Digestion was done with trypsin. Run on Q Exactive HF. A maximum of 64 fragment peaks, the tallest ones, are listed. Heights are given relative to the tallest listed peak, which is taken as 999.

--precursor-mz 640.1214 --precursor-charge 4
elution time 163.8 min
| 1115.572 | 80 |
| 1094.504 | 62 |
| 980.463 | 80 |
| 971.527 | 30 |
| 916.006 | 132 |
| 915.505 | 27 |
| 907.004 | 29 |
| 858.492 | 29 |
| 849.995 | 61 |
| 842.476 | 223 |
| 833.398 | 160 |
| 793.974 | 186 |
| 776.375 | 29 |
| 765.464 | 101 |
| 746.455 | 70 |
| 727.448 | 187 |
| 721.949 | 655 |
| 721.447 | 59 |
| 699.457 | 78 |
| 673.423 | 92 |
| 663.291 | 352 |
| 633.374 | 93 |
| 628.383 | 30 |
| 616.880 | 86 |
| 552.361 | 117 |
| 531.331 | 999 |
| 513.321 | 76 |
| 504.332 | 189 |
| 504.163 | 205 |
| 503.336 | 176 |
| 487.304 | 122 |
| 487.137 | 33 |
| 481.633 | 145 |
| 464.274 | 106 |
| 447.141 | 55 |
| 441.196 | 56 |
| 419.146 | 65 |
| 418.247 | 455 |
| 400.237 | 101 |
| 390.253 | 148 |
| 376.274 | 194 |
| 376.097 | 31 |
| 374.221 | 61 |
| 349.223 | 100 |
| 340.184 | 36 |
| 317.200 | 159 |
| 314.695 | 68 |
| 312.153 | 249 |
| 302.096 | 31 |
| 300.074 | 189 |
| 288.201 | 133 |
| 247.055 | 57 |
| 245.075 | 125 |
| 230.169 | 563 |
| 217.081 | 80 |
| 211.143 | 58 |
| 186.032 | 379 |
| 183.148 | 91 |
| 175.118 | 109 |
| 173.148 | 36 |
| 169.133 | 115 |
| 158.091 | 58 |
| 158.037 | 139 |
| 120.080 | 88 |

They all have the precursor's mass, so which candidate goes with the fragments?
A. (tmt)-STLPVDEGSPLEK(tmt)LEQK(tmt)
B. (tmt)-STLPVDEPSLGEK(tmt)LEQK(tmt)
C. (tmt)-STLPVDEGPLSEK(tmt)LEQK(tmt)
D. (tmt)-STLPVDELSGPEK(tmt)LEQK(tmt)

Answer: A ((tmt)-STLPVDEGSPLEK(tmt)LEQK(tmt)).

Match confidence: 99%
Identified fragments:
531.331,b3
721.949,y8^2
230.169,cleaved tag
418.247,b2
312.153,int. PVD
842.476,b6
376.274,y1
504.332,y2
727.448,b5
793.974,y10^2
503.336,a3
317.200,b1
390.253,a2
481.633,y8^3
916.006,y12^2
245.075,int. DE
487.304,y2-17
552.361,y5^2
400.237,b2-18
765.464,y9^2
633.374,y3
673.423,y7^2
183.148,int. LP-28
616.880,y6^2
217.081,int. DE-28
1115.572,b9
699.457,a5
513.321,b3-18
746.455,y4
211.143,int. LP
441.196,int. PVDE
340.184,int. PLE
302.096,int. DEG
971.527,b7
628.383,b4
858.492,y11^2
907.004,y12-18^2